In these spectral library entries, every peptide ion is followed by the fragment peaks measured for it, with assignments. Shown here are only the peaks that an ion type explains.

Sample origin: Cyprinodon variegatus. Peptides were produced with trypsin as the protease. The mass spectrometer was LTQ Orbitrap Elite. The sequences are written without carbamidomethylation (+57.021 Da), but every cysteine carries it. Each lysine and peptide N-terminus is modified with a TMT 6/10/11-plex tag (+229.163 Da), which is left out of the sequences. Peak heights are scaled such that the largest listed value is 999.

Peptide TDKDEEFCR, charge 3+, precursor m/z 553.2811
230.171|999 <intact tag>
1148.622|638 <a6>
918.530|624 <b4>
1176.614|543 <b6>
175.119|523 <y1>
740.304|466 <y5>
1047.571|367 <b5>
120.081|352 <imm F>
318.123|295 <y2-NH3>
482.218|250 <y3>
1212.589|225 <y7>
446.245|196 <b2>
611.262|192 <y4>
1019.576|176 <a5>
102.055|163 <imm E>
133.043|136 <imm C(cam)>
112.087|115 <imm R-NH3>
855.336|98 <y6>
335.150|91 <y2>
331.219|84 <b1>
Match probability: 0.99